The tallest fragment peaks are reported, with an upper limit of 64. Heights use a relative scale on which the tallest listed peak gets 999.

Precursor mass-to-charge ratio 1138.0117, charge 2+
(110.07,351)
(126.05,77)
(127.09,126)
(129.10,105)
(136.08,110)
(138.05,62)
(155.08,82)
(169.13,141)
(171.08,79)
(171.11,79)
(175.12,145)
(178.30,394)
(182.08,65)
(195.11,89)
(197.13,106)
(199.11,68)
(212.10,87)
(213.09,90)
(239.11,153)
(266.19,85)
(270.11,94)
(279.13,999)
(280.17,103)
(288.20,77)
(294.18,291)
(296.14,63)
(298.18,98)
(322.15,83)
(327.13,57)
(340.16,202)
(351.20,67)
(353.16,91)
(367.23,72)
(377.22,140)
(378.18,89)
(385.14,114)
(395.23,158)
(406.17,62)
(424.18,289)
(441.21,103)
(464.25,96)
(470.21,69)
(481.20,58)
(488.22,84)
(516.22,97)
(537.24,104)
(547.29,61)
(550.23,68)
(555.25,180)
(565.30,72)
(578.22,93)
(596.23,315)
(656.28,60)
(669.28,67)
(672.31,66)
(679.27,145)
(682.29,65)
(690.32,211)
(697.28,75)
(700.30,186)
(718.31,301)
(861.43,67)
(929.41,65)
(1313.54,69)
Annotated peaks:
182.08 → y1 +Y
279.13 → y2 +P
861.43 → y8
340.16 → b3 +TTH
441.21 → b4 +T
555.25 → b6 +GG
718.31 → b7 +Y
929.41 → b10 +PGG
1313.54 → b14
322.15 → b3-H2O
537.24 → b6-H2O
700.30 → b7-H2O
690.32 → a7
212.10 → int PGG
270.11 → int GPD
280.17 → int PVT-H2O
294.18 → int PPV
296.14 → int HTG
298.18 → int PVT
327.13 → int GGPD
353.16 → int HTGG
385.14 → int PDGD
395.23 → int TPPV
424.18 → int PGGPD
481.20 → int PGGPDG
110.07 → Imm-H
136.08 → Imm-Y
Sequence: TTHTGGYPGGPDGDTPPVTSTPY
Probability correct: 90%
Next best: n/a
Modifications: none | Precursor error: +0.5 ppm | Share of listed intensity explained: 55% | Backbone bonds with an ion: 9 of 22 | From protein: Uncharacterized protein (O3P69_004215, A0AAW0UFM1) | Residues: 670-692 | Taxon: Scylla paramamosain | Neutral mass: 2274.009 Da | Peptide ends: one end was not made by the enzyme | Order not shown by the fragments: T1-H3, P8-G10, P11-D14, P16-T21

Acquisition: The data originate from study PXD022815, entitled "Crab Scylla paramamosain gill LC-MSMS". Organism(s): Scylla paramamosain. Cleavage enzyme: trypsin. MS2 spectra: HCD, acquired on Orbitrap Fusion Lumos.